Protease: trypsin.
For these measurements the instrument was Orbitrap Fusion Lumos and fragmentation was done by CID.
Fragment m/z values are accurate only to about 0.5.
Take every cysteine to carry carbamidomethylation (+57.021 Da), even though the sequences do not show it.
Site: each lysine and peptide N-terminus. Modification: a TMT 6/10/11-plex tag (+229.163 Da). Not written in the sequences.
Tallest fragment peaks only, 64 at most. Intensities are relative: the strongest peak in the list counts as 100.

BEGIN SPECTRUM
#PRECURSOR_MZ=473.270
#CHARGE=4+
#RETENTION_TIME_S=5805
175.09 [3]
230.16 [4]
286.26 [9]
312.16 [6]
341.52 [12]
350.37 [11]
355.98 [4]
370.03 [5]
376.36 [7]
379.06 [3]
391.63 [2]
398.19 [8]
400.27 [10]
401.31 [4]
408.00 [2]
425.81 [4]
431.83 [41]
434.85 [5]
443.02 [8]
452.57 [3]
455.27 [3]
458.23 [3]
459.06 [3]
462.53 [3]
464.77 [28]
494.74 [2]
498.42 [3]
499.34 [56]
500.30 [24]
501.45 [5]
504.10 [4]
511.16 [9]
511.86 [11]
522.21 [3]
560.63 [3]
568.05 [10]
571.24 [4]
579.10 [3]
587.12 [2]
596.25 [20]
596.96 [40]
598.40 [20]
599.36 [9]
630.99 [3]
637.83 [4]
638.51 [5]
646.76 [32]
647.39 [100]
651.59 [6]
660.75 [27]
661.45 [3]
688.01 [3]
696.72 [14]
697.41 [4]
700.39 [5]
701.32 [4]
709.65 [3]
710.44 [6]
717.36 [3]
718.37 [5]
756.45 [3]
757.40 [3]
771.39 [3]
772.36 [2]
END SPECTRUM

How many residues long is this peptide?
15 residues.

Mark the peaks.
y1 +R = 175.09; y2 +H = 312.16; y4 +VC = 571.24; y4++ = 286.26; y5 +E = 700.39; y6 +A = 771.39; y7++ +L = 443.02; y8++ +H = 511.16; y9++ +L = 568.05; y11++ +TG = 646.76; y11+++ = 431.83; y12++ +V = 696.72; y12+++ = 464.77; b2 +LG = 400.27; b3 +V = 499.34; b4 +V = 598.40; b6 +TG = 756.45; b11++ = 660.75; y10++ or b10++ = 596.25; b2 M+1 = 401.31; b3 M+1 = 500.30; b4 M+1 = 599.36

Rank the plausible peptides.
LGVVTGLHLAEVCHR 0.99

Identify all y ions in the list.
y1, y2, y4, y5, y6, y7, y8, y9, y11 and y12.

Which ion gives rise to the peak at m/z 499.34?
m/z 499.34 is labelled b3, which refers to the first 3 residues (LGV), charge 1+.

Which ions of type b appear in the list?
b2, b3, b4, b6 and b11.

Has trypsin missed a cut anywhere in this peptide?
Missed cleavages: none.